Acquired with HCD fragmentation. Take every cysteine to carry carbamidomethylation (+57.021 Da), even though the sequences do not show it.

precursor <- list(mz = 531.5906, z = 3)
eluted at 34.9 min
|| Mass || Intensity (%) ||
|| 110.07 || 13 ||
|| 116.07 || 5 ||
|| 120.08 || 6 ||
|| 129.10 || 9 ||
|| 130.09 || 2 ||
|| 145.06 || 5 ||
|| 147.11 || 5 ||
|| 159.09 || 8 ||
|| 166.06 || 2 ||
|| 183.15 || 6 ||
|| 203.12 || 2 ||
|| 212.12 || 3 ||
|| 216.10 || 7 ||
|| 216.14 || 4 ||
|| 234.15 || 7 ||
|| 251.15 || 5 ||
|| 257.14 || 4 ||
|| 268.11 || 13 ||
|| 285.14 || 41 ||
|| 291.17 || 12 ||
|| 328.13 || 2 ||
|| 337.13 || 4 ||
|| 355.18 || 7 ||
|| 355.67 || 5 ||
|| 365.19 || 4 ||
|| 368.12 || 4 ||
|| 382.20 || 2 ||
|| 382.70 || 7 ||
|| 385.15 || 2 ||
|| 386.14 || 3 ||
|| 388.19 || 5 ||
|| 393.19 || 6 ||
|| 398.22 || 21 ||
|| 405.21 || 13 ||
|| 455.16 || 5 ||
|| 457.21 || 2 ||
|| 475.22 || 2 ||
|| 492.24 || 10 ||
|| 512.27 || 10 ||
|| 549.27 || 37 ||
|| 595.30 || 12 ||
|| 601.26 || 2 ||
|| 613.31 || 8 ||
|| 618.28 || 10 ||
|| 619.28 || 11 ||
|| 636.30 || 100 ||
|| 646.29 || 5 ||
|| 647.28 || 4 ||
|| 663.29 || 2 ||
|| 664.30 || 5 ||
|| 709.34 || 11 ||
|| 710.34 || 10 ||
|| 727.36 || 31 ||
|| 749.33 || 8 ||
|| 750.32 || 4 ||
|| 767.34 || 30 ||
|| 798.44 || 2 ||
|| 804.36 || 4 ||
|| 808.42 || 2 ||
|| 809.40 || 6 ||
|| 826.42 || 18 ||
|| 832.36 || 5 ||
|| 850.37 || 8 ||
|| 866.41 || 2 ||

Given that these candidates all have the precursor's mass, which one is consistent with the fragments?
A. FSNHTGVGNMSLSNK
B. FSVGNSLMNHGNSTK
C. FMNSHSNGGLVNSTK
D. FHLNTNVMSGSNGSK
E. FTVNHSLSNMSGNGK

The answer is D, FHLNTNVMSGSNGSK. The matched b and y ions number 1 for A, 1 for B, 1 for C, 15 for D and 1 for E.

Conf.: confident
What each peak is:
636.30	y7
285.14	b2
549.27	y6
727.36	b6
767.34	y8
398.22	b3
826.42	b7
110.07	imm(H)
405.21	y4
595.30	b5-18
291.17	y3
709.34	b6-18
619.28	y7-17
512.27	b4
618.28	y7-18
492.24	y5
710.34	b6-17
129.10	y1-18
613.31	b5
749.33	y8-18
216.10	int(NT)
234.15	y2
355.18	b6-18(2+)
120.08	imm(F)
809.40	b7-17
388.19	y4-17
251.15	int(HL)
147.11	y1
145.06	int(SG)
257.14	a2
365.19	int(HLN)
216.14	y2-18
475.22	y5-17
808.42	b7-18
130.09	y1-17
866.41	y9